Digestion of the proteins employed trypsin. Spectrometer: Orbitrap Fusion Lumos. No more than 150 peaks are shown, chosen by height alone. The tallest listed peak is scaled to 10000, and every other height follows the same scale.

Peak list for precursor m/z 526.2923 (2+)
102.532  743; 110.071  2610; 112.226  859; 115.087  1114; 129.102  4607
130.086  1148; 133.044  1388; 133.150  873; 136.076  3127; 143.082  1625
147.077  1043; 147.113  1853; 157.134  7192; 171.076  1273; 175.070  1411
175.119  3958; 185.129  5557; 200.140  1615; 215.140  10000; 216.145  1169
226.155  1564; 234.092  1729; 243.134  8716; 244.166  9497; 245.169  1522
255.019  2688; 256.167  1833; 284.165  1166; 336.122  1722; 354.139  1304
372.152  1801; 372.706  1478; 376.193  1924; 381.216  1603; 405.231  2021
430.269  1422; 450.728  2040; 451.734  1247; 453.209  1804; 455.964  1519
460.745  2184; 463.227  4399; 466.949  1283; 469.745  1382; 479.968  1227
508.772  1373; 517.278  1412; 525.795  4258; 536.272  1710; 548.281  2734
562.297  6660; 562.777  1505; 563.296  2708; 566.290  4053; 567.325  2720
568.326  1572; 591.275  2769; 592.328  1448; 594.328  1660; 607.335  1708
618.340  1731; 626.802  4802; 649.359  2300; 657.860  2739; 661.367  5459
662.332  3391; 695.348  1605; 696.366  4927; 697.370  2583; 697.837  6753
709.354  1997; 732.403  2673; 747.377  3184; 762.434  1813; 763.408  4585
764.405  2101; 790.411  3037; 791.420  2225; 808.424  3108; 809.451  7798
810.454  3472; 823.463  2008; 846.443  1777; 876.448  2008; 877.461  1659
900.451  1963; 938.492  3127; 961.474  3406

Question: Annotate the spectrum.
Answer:
- y_1, 147.11
- y_2, 244.17
- y_4, 430.27
- y_5, 567.33
- y_5++, 284.17
- y_6, 696.37
- y_7, 809.45
- y_7++, 405.23
- y_8, 938.49
- y_8++, 469.75
- b_2, 243.13
- b_6, 709.35
- b_7, 808.42
- y_1-H2O, 129.10
- y_1-NH3, 130.09
- y_2-H2O, 226.16
- y_8-H2O++, 460.75
- b_7-H2O, 790.41
- a_2, 215.14
- int. EHS, 354.14
- int. EHSV, 453.21
- Imm-H, 110.07
- a_2 isotope, 216.15
- y_2 isotope, 245.17
- y_5 isotope, 568.33
- y_6 isotope, 697.37
- b_7-H2O isotope, 791.42
- y_7 isotope, 810.45

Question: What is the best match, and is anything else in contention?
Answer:
  LEIEHSVPK - 99%
Apparently also in the isolation window: ALAAAGYDVEKNNSR/3 at m/z 526.93, with y_1 175.12, b_2 185.13, b_3 256.17, y_3 376.19, y_6 747.38, y_7 846.44, y_8 961.47